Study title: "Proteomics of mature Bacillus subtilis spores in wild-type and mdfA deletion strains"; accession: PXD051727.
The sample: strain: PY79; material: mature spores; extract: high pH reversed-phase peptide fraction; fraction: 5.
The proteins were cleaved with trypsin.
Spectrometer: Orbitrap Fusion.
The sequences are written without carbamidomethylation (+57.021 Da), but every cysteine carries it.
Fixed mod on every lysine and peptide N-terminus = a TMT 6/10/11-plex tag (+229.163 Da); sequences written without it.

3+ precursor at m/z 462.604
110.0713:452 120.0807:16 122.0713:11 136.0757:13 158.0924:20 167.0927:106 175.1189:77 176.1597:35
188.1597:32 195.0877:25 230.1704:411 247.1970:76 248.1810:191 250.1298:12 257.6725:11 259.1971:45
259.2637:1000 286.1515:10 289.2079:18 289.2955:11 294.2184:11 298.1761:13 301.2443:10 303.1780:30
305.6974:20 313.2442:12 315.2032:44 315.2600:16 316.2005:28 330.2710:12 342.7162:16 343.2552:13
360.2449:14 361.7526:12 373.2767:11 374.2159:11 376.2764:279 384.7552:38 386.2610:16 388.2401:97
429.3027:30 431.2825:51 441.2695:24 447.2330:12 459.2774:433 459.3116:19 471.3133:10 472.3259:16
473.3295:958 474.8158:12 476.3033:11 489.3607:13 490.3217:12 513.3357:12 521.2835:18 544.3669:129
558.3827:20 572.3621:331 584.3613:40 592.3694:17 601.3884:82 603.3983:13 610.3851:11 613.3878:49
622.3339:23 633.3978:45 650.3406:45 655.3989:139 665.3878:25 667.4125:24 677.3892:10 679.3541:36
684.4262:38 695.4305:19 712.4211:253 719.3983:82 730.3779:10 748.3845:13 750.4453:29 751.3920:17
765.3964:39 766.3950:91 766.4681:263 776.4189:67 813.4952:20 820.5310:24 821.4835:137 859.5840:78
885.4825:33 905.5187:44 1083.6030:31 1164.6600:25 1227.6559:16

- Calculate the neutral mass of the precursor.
  1384.790 Da, found by subtracting 1.00728 from the m/z and multiplying the difference by 3.

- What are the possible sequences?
  #1 SAAIM(+15.99)GHPK (firm, 99%)

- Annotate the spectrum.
  y2 473.33, Imm-H 110.07, b3 459.28, tag ion 230.17, b4 572.36, y1 376.28, b6-CH4SO 712.42, b5-CH4SO 655.40, a4 544.37, b2 388.24, b5 719.40, b6 776.42, a3 431.28, y5-CH4SO 750.45, b3-H2O 441.27, y4 667.41, y3(2+) 305.70, a1 289.21, a2 360.24, y3 610.39

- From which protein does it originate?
  Vegetative protein 296 (sufC, P80866), residues 48 to 56.

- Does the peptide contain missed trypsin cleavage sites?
  Missed cleavages: none.